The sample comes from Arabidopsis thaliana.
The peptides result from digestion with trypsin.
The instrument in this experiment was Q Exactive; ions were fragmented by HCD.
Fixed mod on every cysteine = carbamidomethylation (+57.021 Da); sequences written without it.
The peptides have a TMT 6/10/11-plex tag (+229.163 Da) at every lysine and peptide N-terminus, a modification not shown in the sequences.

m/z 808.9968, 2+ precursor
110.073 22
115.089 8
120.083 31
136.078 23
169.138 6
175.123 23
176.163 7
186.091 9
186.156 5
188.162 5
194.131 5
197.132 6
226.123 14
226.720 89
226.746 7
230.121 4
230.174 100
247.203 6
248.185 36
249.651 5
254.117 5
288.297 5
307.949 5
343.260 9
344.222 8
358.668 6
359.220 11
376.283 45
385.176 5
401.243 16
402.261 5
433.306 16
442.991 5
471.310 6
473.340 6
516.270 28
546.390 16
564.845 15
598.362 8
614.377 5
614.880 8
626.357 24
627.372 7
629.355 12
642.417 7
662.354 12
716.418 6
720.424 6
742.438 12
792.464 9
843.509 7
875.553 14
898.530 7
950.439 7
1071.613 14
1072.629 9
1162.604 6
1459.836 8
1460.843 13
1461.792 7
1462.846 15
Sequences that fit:
* NGDIITIDIGK, probability 99%
PTMs: only the fixed ones | Elemental formula: C66[13C]8H127N15[15N]2O22 | Calculated monoisotopic mass: 1615.9551 Da | Error: +14.8 ppm | Share of listed intensity explained: 35% | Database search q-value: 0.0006 | Residues the ladder does not order: I7-D8
Matched peaks: {"y1": 376.283, "y2": 433.306, "y3": 546.390, "y6": 875.553, "b1": 344.222, "b2": 401.243, "b3": 516.270, "b4": 629.355, "b5": 742.438, "b6": 843.509, "b8": 1071.613, "whole tag": 230.174, "b8 iso1": 1072.629}